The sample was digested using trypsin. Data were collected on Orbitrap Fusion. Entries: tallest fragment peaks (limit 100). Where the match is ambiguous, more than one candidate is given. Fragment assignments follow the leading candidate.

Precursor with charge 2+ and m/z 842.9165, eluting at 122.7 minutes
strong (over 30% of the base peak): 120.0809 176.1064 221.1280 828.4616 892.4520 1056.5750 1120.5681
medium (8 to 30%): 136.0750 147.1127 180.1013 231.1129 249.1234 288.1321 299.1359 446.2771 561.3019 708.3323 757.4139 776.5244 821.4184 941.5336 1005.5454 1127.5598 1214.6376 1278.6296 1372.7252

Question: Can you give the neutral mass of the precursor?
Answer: In daltons, 1683.818, from (m/z − 1.00728) × 2.

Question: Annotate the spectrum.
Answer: 147.1127 = y1+ +K, 446.2771 = y3+ +WL, 561.3019 = y4+ +D, 708.3323 = y5+ +M(ox), 821.4184 = y6+ +L, 892.4520 = y7+ +A, 1005.5454 = y8+ +I, 1120.5681 = y9+ +D, 1278.6296 = y11+ +GT, 249.1234 = b2+ +FT, 828.4616 = y7-CH4SO+, 1056.5750 = y9-CH4SO+, 1214.6376 = y11-CH4SO+, 231.1129 = b2-H2O+, 288.1321 = b3-H2O+, 221.1280 = a2+, 120.0809 = immonium F

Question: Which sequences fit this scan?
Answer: FTGTGTDIALM(ox)DWLK 99%

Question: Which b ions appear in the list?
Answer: b2.

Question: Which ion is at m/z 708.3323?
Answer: That peak, m/z 708.3323, is y5+: the last 5 residues (MDWLK), charge 1+.

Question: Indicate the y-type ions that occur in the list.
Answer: y1, y3, y4, y5, y6, y7, y8, y9 and y11.